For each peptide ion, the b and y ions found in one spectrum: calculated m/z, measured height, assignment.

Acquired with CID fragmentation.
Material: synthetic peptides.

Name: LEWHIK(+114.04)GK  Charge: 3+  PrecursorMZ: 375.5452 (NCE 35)
204.134[2] = y2
243.134[14] = b2
280.182[2] = y4(2+)
283.640[2] = b4(2+)
340.182[2] = b5(2+)
348.711[3] = y5(2+)
441.751[100] = y6(2+)
446.272[6] = y3
461.251[2] = b6(2+)
506.272[28] = y7(2+)
559.356[4] = y4
566.272[3] = b4
696.415[1] = y5

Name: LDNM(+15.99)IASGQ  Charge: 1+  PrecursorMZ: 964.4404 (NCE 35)
291.130[2] = y3
343.161[5] = b3
475.251[15] = y5
490.197[36] = b4
603.281[100] = b5
622.286[16] = y6
674.318[90] = b6
736.329[38] = y7
761.350[89] = b7
818.371[94] = b8
851.356[4] = y8

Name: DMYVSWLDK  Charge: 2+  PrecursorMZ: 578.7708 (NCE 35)
247.075[25] = b2
262.140[7] = y2
375.224[11] = y3
410.138[36] = b3
455.737[11] = y7(2+)
509.206[39] = b4
521.257[21] = y8(2+)
561.303[82] = y4
596.238[11] = b5
648.335[75] = y5
747.404[61] = y6
782.318[7] = b6
895.402[21] = b7
910.467[100] = y7
1010.429[14] = b8